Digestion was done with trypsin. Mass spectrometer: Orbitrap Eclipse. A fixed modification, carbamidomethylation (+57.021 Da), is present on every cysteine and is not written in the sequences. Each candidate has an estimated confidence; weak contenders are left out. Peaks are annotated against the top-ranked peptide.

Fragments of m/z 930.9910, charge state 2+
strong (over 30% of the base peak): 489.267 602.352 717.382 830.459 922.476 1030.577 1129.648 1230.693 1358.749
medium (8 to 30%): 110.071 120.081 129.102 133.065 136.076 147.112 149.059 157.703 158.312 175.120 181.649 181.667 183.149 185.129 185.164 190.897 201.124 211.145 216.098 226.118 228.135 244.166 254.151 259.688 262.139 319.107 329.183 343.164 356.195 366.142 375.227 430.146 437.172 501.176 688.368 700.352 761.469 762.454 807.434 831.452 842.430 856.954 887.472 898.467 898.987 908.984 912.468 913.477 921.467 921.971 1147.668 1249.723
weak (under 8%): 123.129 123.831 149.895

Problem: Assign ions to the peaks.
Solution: 129.102 is y_1-H2O, 147.112 is y_1, 185.129 is b_2, 201.124 is TV internal, 228.135 is IN internal, 262.139 is y_2, 319.107 is NGM[Oxidation] internal, 329.183 is GATV internal, 343.164 is DIN internal, 356.195 is b_4, 375.227 is y_3, 489.267 is y_4, 602.352 is y_5, 700.352 is y_6-NH3, 717.382 is y_6, 830.459 is y_7, 898.987 is p-CH4SO^2, 921.971 is p-H2O^2, 922.476 is p-NH3^2, 1030.577 is y_9, 1129.648 is y_10, 1230.693 is y_11, 1358.749 is y_13

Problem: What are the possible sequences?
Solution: IANGM[Oxidation]GATVTVLDINIDK, almost certain

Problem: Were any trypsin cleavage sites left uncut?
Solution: There are none.